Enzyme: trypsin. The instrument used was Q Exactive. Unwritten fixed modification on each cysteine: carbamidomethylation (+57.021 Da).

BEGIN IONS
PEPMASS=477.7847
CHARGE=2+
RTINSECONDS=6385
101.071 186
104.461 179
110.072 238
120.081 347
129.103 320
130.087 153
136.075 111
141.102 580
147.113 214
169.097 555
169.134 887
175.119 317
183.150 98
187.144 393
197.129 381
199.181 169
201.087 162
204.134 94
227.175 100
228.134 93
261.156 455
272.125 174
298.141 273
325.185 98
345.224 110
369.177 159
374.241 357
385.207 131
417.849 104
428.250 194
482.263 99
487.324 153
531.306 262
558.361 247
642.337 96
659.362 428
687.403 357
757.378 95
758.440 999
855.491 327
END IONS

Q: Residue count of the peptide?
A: Residue count: 10.

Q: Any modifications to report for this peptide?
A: No reportable modification.

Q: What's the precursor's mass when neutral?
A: First m/z − 1.00728, then × 2: 953.555 Da.

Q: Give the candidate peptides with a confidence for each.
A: VPAEALLGGK
ID confidence: very strong

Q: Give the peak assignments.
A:
y1+	147.113
y2+	204.134
y3+	261.156
y4+	374.241
y5+	487.324
y6+	558.361
y7+	687.403
y8+	758.440
y9+	855.491
y9++	428.250
b2+	197.129
y1-H2O+	129.103
y1-NH3+	130.087
a2+	169.134
int(PA-CO)	141.102
int(PA)	169.097
int(LL-CO)	199.181
int(AE)	201.087
int(LL)	227.175
int(LGG)	228.134
int(AEA)	272.125
int(PAE)	298.141
int(PAEA)	369.177
int(AEAL)	385.207
int(PAEAL)	482.263

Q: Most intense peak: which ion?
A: m/z 758.440 is y8+: the last 8 residues (AEALLGGK), charge 1+.

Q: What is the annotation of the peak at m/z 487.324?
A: mz=487.324; ion=y5+; description=the last 5 residues (LLGGK), charge 1+